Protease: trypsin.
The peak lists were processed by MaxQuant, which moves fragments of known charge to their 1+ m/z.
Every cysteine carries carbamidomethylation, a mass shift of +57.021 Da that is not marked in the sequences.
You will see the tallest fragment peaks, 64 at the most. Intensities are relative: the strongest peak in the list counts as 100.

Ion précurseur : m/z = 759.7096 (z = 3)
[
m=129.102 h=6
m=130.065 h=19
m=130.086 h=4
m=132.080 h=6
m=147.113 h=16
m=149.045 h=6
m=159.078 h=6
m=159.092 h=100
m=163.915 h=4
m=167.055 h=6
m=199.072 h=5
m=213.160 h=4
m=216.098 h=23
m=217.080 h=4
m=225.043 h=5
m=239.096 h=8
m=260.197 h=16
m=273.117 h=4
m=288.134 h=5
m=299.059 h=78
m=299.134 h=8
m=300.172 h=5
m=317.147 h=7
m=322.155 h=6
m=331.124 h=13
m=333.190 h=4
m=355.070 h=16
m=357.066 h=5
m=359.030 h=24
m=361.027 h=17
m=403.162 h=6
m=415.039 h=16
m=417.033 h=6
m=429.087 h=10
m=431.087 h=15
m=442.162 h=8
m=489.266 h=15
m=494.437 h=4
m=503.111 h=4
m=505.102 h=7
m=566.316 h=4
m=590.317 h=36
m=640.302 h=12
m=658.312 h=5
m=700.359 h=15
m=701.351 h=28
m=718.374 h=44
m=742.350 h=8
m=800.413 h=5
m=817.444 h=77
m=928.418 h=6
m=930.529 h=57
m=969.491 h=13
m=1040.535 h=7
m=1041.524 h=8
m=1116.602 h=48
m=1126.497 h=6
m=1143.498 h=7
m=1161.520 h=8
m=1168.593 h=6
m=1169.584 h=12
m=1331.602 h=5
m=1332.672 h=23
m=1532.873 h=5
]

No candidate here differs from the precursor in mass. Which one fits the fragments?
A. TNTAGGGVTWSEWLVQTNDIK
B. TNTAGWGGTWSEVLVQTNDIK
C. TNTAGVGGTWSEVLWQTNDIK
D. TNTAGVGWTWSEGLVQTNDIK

The answer is TNTAGGGVTWSEWLVQTNDIK, option A. Matched fragment ions of the b and y series: 13 for A, 9 for B, 11 for C and 11 for D.

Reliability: 0.99
Ions assigned: 129.102 y1-H2O+; 130.086 y1-NH3+; 147.113 y1+; 159.092 Imm-W; 199.072 b2-NH3+; 213.160 internal-LV; 216.098 b2+; 217.080 internal-SE; 260.197 y2+; 288.134 internal-TW; 299.134 b3-H2O+; 300.172 internal-WL; 317.147 b3+; 331.124 internal-TND; 403.162 internal-WSE; 489.266 y4+; 590.317 y5+; 640.302 b8-H2O+; 658.312 b8+; 700.359 y6-H2O+; 701.351 y6-NH3+; 718.374 y6+; 742.350 b9-NH3+; 800.413 y7-NH3+; 817.444 y7+; 928.418 b10-NH3+; 930.529 y8+; 1116.602 y9+; 1143.498 b12-H2O+; 1161.520 b12+; 1332.672 y11+